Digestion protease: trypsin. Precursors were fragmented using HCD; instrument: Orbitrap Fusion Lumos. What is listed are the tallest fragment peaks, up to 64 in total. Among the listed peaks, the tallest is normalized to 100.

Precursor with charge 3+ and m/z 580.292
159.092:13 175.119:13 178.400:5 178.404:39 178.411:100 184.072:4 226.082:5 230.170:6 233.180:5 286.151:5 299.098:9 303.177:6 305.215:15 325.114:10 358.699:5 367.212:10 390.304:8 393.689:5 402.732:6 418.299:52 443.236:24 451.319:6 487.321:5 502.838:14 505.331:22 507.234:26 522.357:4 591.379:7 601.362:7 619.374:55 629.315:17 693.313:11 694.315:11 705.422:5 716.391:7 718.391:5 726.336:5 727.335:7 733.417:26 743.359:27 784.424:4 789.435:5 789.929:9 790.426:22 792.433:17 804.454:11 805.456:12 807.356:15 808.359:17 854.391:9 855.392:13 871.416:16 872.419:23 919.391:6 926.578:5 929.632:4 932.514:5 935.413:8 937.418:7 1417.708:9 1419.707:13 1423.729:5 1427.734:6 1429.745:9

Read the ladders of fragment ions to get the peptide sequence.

The precursor ion at m/z 580.292 carries charge 3+, so its neutral mass is 1737.854 Da.

The y ions, taken from the C-terminus, build up from water plus a proton (19.018):
y1 175.119: +156.101 = R
y2 303.177: +128.058 = Q
y4 507.234: +204.057 = a gap that fits G + M(+15.99) (order open)
y5 693.313: +186.079 = W
y6 807.356: +114.043 = N
y7 935.413: +128.057 = Q
From the last y ion to the whole peptide (MH+): 803.45 = a gap (residues unknown)

Here is the b series, read from the N-terminus and starting from a proton (1.007):
b1 418.299: +417.292 = L/I with the terminal +304.21
b2 505.331: +87.032 = S
b3 619.374: +114.043 = N
b4 733.417: +114.043 = N
b5 804.454: +71.037 = A
b6 932.514: +128.060 = Q

From these steps alone: (tmtpro)-LSNNAQNW[gap 204.057]QR. Mass does not tell L from I, so L stands for either.

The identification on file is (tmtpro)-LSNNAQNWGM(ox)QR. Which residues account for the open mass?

Gap 204.057 -> GM(ox) (204.057)
Its calculated mass is 1737.854 Da, and the precursor gives 1737.854.

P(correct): 99%
Peak identities: 159.092 (imm(W)), 175.119 (y1), 286.151 (y2-17), 303.177 (y2), 305.215 (whole tag), 390.304 (a1), 418.299 (b1), 443.236 (y4-64), 487.321 (b2-18), 505.331 (b2), 507.234 (y4), 591.379 (a3), 601.362 (b3-18), 619.374 (b3), 629.315 (y5-64), 693.313 (y5), 705.422 (a4), 716.391 (b4-17), 733.417 (b4), 743.359 (y6-64), 804.454 (b5), 807.356 (y6), 871.416 (y7-64), 932.514 (b6), 935.413 (y7)